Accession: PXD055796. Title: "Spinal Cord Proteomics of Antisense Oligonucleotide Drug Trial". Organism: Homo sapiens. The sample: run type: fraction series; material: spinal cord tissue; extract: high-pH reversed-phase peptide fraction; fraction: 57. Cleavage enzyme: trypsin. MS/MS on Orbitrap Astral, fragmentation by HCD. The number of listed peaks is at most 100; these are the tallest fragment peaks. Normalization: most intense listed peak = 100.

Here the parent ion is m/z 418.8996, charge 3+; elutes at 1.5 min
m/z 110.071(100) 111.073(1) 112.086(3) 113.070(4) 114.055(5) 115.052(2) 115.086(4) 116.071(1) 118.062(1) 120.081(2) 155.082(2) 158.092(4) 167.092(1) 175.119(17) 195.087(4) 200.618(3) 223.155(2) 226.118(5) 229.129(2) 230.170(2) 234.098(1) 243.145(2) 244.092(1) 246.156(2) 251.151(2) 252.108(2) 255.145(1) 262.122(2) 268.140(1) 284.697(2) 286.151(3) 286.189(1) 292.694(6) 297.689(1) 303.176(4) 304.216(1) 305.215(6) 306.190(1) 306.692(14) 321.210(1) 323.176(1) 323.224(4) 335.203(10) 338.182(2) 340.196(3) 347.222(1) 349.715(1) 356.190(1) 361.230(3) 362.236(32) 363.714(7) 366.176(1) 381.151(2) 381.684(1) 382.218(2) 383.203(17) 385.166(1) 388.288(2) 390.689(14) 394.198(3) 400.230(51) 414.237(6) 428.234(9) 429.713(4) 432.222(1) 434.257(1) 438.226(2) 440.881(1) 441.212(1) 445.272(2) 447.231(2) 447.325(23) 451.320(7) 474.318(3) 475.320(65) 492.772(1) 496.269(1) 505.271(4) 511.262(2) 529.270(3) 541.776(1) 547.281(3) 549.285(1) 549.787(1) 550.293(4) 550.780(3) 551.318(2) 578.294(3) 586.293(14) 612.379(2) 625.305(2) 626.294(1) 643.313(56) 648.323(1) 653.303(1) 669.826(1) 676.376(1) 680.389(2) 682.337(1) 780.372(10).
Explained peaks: H immonium 110.071, H immonium isotope 111.073, R-NH3 immonium 112.086, PG internal 155.082, y1-NH3 158.092, HG-CO internal 167.092, y1 175.119, HG internal 195.087, y4 2+ 200.618, LH-CO internal 223.155, PGA internal 226.118, y2-NH3 229.129, GGE internal 244.092, y2 246.156, LH internal 251.151, HGG internal 252.108, y3-NH3 286.151, b3-H2O 2+ 297.689, y3 303.176, cleaved tag 305.215, b3 2+ 306.692, b4 2+ 335.203, b1 362.236, b5 2+ 363.714, HGGE internal 381.151, y8-H2O 2+ 381.684, y4-H2O 382.218, y4-NH3 383.203, y8 2+ 390.689, y4 400.230, b6 2+ 428.234, y9-H2O 2+ 438.226, y9 2+ 447.231, a2 447.325, b2 475.320, b8-H2O 2+ 496.269, b8 2+ 505.271, y5-H2O 511.262, y5 529.270, y6 586.293, b3 612.379, y7-H2O 625.305, y7 643.313, y8 780.372
Top hit: (+304.21)-GLHGGEPGAR
Probability correct: 99%
Molecular formula: C47[13C]7H88N16[15N]2O16
Theoretical neutral mass: 1253.6801 Da
Error: -2.5 ppm
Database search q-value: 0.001
Protein match: 5-oxoprolinase (OPLAH, O14841)
Measured neutral mass: 1253.677 Da
Peptide ends: one end was not made by the enzyme